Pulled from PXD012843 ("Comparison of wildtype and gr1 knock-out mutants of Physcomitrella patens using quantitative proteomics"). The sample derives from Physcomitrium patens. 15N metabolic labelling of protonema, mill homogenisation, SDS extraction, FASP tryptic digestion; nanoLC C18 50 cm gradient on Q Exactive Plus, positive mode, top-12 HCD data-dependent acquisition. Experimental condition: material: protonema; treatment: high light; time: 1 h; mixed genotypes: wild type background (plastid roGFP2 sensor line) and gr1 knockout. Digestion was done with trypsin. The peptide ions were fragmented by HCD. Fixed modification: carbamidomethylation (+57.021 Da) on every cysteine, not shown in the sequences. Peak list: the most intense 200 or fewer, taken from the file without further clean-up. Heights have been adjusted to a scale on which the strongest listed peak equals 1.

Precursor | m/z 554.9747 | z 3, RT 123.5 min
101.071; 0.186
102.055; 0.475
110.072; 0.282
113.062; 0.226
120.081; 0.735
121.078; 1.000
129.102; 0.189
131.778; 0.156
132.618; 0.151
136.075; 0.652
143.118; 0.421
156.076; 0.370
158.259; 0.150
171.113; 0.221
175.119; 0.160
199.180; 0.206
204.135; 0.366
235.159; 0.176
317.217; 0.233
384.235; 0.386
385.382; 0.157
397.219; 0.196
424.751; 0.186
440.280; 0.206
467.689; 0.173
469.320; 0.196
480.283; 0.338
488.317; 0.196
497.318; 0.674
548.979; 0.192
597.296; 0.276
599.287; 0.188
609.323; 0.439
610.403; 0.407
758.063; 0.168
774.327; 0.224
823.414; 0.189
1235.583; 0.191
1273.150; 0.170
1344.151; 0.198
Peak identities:
- y2, 204.135
- y3, 317.217
- y4, 480.283
- y5, 609.323
- y7, 823.414
- b3, 384.235
- b4, 497.318
- b5, 610.403
- y1-H2O, 129.102
- a4, 469.320
- immonium Q, 101.071
- immonium E, 102.055
- immonium Y, 136.075
Top candidate: RQVILTEDVEYLGK - 99%
PTMs: none
Molecular formula: C74H123N19O24
Theoretical neutral mass: 1661.8988 Da
Mass error: +2.1 ppm
Matched intensity: 40%
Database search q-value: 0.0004
Observed mass: 1661.902 Da